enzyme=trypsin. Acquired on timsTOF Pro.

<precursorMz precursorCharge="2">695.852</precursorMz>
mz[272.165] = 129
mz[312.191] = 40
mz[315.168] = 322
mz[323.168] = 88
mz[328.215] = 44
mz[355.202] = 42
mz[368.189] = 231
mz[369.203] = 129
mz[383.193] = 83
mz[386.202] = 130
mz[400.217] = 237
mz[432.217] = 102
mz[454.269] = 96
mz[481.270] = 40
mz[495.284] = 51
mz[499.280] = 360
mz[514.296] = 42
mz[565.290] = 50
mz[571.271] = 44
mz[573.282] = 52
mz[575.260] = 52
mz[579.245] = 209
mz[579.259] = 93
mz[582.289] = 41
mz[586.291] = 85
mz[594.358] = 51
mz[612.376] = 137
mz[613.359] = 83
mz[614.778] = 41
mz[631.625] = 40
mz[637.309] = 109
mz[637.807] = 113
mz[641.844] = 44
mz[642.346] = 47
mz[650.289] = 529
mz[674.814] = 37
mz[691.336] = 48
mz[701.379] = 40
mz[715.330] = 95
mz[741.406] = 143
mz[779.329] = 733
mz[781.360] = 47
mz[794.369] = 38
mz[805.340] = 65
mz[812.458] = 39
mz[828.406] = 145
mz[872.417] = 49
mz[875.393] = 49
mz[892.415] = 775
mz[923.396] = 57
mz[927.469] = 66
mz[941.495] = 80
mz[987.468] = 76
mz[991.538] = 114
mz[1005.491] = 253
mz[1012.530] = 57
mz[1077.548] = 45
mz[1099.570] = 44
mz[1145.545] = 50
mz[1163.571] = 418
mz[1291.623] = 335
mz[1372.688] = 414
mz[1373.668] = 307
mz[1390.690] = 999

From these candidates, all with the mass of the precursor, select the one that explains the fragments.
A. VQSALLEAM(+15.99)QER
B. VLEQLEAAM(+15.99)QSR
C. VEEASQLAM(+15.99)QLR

A = VQSALLEAM(+15.99)QER.

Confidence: secure, 99%
Peak assignments: 1390.690 p | 892.415 y7 | 779.329 y6 | 650.289 y5 | 1163.571 y10 | 499.280 b5 | 1291.623 y11 | 315.168 b3 | 1005.491 y8 | 400.217 QSAL internal | 368.189 b4-H2O | 741.406 b7 | 612.376 b6 | 386.202 b4 | 637.807 y11-NH3(2+) | 637.309 y11-H2O(2+) | 432.217 y3 | 715.330 y6-CH4SO | 579.259 y4 | 586.291 y5-CH4SO | 941.495 y8-CH4SO | 1012.530 y9-CH4SO | 573.282 y10-H2O(2+) | 594.358 b6-H2O | 1145.545 y10-H2O | 875.393 y7-NH3 | 1099.570 y10-CH4SO | 582.289 y10(2+) | 481.270 b5-H2O | 812.458 b8